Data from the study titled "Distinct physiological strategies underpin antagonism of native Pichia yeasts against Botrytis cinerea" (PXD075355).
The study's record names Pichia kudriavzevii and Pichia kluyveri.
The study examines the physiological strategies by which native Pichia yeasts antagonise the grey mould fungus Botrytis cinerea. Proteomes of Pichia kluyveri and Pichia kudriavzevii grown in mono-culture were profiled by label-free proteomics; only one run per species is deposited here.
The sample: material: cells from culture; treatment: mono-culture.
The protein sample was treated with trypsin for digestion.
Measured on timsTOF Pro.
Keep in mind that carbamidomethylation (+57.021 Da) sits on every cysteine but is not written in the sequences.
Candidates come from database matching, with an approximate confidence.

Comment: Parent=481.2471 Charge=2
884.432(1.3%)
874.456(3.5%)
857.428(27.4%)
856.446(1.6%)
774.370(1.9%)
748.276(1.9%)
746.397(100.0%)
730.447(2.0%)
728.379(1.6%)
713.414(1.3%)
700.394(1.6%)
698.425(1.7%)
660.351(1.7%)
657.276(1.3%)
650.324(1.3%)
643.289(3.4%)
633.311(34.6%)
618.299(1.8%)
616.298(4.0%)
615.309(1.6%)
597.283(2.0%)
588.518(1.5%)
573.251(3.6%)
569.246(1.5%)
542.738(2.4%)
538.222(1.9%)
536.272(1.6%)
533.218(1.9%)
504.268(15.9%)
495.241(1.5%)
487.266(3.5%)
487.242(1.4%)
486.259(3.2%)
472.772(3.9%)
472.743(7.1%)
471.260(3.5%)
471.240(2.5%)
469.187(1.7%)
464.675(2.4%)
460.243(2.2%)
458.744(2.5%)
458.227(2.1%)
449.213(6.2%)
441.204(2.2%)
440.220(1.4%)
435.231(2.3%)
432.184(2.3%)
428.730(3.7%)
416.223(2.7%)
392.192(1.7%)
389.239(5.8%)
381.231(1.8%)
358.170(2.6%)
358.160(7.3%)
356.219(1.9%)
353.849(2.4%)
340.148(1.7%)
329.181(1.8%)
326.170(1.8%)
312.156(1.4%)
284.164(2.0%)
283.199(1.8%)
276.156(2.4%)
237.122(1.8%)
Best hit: SQLEDLEK - 0.99
Mods: none; Calculated mass: 960.4764 Da; Matched intensity: 69%; Backbone bonds with an ion: 6 of 7; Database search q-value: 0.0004; Measured neutral mass: 960.480 Da; Order taken from the database: E7-K8
Peak assignments: 276.156 y(2), 389.239 y(3), 504.268 y(4), 633.311 y(5), 746.397 y(6), 874.456 y(7), 329.181 b(3), 458.227 b(4), 573.251 b(5), 486.259 y(4)-H2O, 487.242 y(4)-NH3, 615.309 y(5)-H2O, 728.379 y(6)-H2O, 856.446 y(7)-H2O, 857.428 y(7)-NH3, 428.730 y(7)-H2O(2+), 312.156 b(3)-NH3, 440.220 b(4)-H2O, 441.204 b(4)-NH3, 358.160 internal-LED